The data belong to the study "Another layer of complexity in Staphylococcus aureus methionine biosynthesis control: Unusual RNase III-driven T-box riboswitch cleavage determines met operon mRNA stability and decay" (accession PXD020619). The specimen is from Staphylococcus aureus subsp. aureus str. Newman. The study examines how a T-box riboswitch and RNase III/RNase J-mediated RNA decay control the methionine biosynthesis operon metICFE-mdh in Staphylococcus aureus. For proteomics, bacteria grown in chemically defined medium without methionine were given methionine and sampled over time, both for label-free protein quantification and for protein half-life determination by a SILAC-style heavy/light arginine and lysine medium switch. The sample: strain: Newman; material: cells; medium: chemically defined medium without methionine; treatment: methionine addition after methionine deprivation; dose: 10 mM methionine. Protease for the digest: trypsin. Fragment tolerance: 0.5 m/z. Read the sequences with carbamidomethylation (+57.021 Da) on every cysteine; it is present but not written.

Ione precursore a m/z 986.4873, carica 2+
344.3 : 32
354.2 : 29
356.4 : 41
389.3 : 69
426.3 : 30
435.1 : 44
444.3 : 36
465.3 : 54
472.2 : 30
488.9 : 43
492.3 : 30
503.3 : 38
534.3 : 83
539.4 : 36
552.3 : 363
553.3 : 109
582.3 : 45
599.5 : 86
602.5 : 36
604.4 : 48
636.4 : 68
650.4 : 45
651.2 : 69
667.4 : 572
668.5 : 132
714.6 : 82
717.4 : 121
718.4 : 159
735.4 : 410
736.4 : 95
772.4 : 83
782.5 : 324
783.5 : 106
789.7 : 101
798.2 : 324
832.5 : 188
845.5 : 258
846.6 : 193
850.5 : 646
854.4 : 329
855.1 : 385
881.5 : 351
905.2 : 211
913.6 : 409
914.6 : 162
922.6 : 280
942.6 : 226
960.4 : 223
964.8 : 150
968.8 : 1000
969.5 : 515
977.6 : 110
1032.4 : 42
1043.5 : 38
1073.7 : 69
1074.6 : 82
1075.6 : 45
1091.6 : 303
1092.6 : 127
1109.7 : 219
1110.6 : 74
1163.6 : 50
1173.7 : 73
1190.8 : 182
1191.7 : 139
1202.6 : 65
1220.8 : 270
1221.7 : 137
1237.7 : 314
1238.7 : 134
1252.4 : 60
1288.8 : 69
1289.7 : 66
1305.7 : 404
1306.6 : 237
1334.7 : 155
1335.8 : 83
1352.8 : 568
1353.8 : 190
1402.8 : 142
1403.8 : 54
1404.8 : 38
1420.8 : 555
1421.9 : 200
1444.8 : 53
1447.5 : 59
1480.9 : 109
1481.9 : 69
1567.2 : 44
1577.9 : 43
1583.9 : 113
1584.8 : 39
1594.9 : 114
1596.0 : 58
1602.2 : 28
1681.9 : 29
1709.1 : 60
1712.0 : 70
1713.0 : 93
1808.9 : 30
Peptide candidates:
1. TYINKDQDIVDDYKNK - 0.99
PTMs: none
Calculated mass: 1970.9585 Da
Intensity explained: 57%
Bond coverage: 12 of 15
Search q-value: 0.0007
Protein's organism: Staphylococcus aureus
Observed mass: 1970.960 Da
Order not shown by the fragments: T1-Y2, D8-I9, K14-N15
Assignments: y_5 667.4, y_11 1352.8, b_12 1420.8, b_6 735.4, b_15^2+ 913.6, b_11 1305.7, y_4 552.3, y_7 881.5, y_14^2+ 854.4, y_6 782.5, y_13^2+ 798.2, y_10 1237.7, b_9 1091.6, b_7-18 or y_14-18^2+ 845.5, b_11 iso1 1306.6, y_9 1109.7, b_12 iso1 1421.9, y_11 iso1 1353.8, b_10 1190.8, b_6-17 718.4, y_11-18 1334.7, b_12-18 1402.8, b_10 iso1 1191.7, y_10 iso1 1238.7, y_5 iso1 668.5, b_6-18 717.4, y_13 1594.9, y_12 1480.9, y_4 iso1 553.3, y_6 iso1 783.5, b_6 iso1 736.4, y_11-18 iso1 1335.8, y_4-18 534.3, b_9-17 1074.6, y_9 iso1 1110.6, b_10-17 1173.7, b_9-18 1073.7, y_3 389.3, b_11-17 1288.8, y_12 iso1 1481.9, b_11-17 iso1 1289.7, y_13 iso1 1596.0, y_5-17 650.4, b_9-17 iso1 1075.6, y_13-17 1577.9, b_5-18 602.5, b_15-17 1808.9, b_4 492.3